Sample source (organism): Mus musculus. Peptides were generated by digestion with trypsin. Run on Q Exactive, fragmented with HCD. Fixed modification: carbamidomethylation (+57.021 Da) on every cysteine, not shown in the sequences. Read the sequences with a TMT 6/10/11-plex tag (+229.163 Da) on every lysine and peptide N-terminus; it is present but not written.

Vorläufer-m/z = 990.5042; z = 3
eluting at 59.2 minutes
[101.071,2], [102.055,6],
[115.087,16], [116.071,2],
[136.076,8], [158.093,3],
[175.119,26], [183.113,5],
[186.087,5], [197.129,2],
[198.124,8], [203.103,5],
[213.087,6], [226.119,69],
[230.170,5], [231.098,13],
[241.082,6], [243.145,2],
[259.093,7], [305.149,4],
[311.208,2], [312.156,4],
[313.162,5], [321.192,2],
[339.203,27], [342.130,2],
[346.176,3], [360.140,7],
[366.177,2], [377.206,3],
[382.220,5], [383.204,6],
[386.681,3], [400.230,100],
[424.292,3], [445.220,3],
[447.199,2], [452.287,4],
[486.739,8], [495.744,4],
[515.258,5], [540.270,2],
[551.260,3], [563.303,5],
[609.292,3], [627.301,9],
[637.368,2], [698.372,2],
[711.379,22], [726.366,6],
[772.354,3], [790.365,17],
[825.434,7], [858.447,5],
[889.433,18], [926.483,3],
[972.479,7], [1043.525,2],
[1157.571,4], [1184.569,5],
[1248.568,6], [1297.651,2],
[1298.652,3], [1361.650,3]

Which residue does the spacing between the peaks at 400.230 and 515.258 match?
Here the gap is 115.028, a match for aspartate (D) with its residue mass of 115.027.

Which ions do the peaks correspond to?
175.119 y1, 400.230 y3, 515.258 y4, 711.379 y6, 858.447 y7, 1043.525 y9, 1157.571 y10, 377.206 b1, 540.270 b2, 627.301 b3, 790.365 b4, 889.433 b5, 1248.568 b8, 1361.650 b9, 158.093 y1-NH3, 382.220 y3-H2O, 383.204 y3-NH3, 563.303 b3-CH4SO, 609.292 b3-H2O, 726.366 b4-CH4SO, 772.354 b4-H2O, 825.434 b5-CH4SO, 926.483 b6-CH4SO, 1184.569 b8-CH4SO, 1297.651 b9-CH4SO, 186.087 int NA, 197.129 int PV, 198.124 int PQ-CO, 203.103 int TE-CO, 213.087 int DP, 226.119 int PQ, 231.098 int TE, 241.082 int EE-H2O, 259.093 int EE, 312.156 int PVD, 339.203 int LPQ, 342.130 int TEE-H2O, 360.140 int TEE, 447.199 int NANF, 452.287 int LPQL, 637.368 int PQLINA, 101.071 Q immonium, 102.055 E immonium, 136.076 Y immonium, 230.170 cleaved tag, 1298.652 b9-CH4SO M+1

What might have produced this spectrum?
{"M[+15.9949]YSYVTEELPQLINANFPVDPQR": "99%"}

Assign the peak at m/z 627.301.
You are looking at b3 at m/z 627.301, which corresponds to the first 3 residues (MYS), charge 1+.

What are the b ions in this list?
b1, b2, b3, b4, b5, b8 and b9.

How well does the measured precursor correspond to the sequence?
Calculated m/z: 990.5021; error: +2.2 ppm.